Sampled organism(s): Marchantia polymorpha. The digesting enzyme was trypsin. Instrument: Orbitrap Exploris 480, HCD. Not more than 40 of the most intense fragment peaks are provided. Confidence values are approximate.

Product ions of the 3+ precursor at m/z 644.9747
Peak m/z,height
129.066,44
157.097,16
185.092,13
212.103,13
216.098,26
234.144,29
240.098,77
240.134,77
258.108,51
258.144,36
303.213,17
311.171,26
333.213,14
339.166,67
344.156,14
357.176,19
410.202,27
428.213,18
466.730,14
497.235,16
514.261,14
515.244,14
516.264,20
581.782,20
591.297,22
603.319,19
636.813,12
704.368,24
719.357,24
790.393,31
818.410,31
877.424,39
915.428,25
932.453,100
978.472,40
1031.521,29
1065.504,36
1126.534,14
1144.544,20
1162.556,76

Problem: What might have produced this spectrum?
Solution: EQVASQQPSTSAQEEVSK
How sure: 99%

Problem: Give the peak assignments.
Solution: 234.144 (y2) | 333.213 (y3) | 591.297 (y5) | 719.357 (y6) | 790.393 (y7) | 877.424 (y8) | 978.472 (y9) | 1065.504 (y10) | 1162.556 (y11) | 581.782 (y11^2+) | 258.108 (b2) | 357.176 (b3) | 428.213 (b4) | 515.244 (b5) | 1144.544 (y11-H2O) | 240.098 (b2-H2O) | 339.166 (b3-H2O) | 410.202 (b4-H2O) | 497.235 (b5-H2O) | 157.097 (int(PS-CO)) | 185.092 (int(PS)) | 216.098 (int(SQ)) | 240.134 (int(VAS-H2O)) | 258.144 (int(VAS)) | 344.156 (int(SQQ))

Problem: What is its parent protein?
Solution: Uncharacterized protein (AXG93_3256s1110, A0A176VM78), residues 1190 to 1207; it is shared, with other genes numbering 1.

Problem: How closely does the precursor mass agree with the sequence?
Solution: Error in ppm: -2.6 (calculated m/z 644.9764).

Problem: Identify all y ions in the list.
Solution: y2, y3, y5, y6, y7, y8, y9, y10 and y11.

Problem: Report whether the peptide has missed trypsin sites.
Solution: No missed cleavages.